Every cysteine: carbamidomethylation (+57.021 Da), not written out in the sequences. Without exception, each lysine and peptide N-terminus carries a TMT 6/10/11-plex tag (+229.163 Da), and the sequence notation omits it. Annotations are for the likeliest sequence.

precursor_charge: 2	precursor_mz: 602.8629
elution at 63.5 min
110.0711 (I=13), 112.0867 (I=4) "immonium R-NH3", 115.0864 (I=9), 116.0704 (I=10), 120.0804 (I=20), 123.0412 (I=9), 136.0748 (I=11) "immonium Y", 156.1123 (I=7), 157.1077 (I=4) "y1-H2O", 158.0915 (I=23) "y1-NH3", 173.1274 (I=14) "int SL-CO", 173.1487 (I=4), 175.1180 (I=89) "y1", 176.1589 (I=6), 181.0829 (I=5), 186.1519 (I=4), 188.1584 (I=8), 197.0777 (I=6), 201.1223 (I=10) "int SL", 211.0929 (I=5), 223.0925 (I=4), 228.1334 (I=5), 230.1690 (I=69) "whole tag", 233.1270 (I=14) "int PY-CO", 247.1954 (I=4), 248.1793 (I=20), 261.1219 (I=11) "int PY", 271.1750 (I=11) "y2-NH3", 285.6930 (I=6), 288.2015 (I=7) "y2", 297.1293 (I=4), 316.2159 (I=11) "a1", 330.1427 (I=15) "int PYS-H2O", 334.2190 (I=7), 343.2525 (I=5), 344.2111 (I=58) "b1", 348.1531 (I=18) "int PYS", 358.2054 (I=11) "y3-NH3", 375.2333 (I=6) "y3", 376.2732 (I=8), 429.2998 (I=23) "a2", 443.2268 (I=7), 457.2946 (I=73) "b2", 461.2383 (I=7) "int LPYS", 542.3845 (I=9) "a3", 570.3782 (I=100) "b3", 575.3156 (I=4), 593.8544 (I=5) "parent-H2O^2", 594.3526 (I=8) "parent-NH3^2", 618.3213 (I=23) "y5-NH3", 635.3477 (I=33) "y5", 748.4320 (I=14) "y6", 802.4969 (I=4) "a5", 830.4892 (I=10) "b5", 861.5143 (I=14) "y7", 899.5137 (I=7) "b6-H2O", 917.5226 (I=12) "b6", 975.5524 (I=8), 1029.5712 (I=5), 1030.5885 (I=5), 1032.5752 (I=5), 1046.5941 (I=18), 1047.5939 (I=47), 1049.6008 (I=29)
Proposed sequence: NLLPYSLR [confident]
Calculated mass: 1203.7178 Da
Error: -5.5 ppm
Share of listed intensity explained: 71%
Backbone bonds with an ion: 6 of 7
Protein: Intermembrane lipid transfer protein VPS13C (Vps13c, Q8BX70)
Position in protein: 2669-2676
Organism: Mus musculus
Precursor neutral mass: 1203.711 Da
Residues the ladder does not order: P4-Y5

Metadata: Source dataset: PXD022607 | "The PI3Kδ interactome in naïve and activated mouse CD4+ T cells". The sample derives from Mus musculus. Conditions of this sample: material: CD4+ T cell blasts; extract: streptavidin affinity purification; mixed: p110δ-AviTag vs control pull-down, unstimulated vs TCR-stimulated. Digestion of the proteins employed trypsin. Note that the data were acquired on Q Exactive Plus with HCD fragmentation.